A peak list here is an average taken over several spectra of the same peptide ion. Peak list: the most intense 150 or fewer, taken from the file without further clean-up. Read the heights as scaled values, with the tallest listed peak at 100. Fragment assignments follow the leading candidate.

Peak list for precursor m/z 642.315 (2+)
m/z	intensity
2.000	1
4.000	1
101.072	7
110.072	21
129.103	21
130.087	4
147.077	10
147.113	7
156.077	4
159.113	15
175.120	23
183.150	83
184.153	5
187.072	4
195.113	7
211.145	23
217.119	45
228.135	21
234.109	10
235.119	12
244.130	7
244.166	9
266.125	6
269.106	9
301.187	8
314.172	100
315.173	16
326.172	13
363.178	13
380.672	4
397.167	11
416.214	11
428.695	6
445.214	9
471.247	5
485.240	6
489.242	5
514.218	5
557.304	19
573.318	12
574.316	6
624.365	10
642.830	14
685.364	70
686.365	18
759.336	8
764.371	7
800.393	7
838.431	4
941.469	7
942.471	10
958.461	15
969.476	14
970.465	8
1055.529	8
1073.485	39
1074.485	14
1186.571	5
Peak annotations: 175.120 = y1; 489.242 = y4; 685.364 = y6; 800.393 = y7; 958.461 = y9; 1073.485 = y10; 1186.571 = y11; 211.145 = b2; 326.172 = b3; 183.150 = a2; 184.153 = a2 13C; 686.365 = y6 13C; 1074.485 = y10 13C
Interpretation: PIDGTDPVENAR - 0.99
Mods: none
Formula: C53H86N16O21
Theoretical neutral mass: 1282.6153 Da
Protein: GTPase ObgE/CgtA (obgE, P42641)

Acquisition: Species of origin: Escherichia coli. These are HCD spectra.